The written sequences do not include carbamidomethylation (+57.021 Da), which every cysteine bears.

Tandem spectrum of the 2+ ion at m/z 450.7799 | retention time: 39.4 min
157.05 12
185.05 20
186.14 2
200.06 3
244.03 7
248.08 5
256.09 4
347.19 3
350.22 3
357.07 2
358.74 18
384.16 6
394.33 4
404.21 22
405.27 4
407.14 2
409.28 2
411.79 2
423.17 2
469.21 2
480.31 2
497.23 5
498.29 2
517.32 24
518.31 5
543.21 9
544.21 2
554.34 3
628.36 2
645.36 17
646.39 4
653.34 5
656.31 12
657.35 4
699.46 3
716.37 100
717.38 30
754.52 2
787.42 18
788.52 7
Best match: LAAQLGVTK (confidence 99%)
Modified residues: none
Chemical formula: C40H73N11O12
Calculated mass: 899.5440 Da
Matched intensity: 85%
Bond coverage: 8 of 8
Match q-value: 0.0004
Protein match: ATPase dynein-related AAA domain-containing protein (mhp696, Q5ZZL2)
Residues: 67-75
Stretches of unproven order: none
Labelled peaks:
- y7+, 716.37
- y7+ isotope, 717.38
- y5+, 517.32
- y4+, 404.21
- b2+, 185.05
- y8+, 787.42
- y7++, 358.74
- y6+, 645.36
- a2+, 157.05
- y8+ isotope, 788.52
- b4+, 384.16
- y2+, 248.08
- y5+ isotope, 518.31
- b7+, 653.34
- b5+, 497.23
- b3+, 256.09
- y6+ isotope, 646.39
- y8++, 394.33
- y4+ isotope, 405.27
- y3+, 347.19
- b6+, 554.34
- y6-NH3+, 628.36
- b8+, 754.52
- b5-NH3+, 480.31
- b5+ isotope, 498.29

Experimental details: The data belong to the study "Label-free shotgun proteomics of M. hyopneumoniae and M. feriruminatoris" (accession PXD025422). The study's record names Mesomycoplasma hyopneumoniae 232 and Mycoplasma feriruminatoris. Washed cell pellets lysed in urea or SDS (FASP) buffer, reduced, alkylated, digested with Lys-C then trypsin, C18 desalted; nanoLC C18 120 min gradient on LTQ-Orbitrap Velos Pro, positive DDA top-20 CID. Experimental condition: strain: 232; material: cells; medium: Hayflick medium without glucose with 0.5% sodium pyruvate; time: 48 h growth. Enzyme: trypsin. Setup: LTQ Orbitrap Velos, CID. The fragment scans are low resolution (about ±0.5 m/z).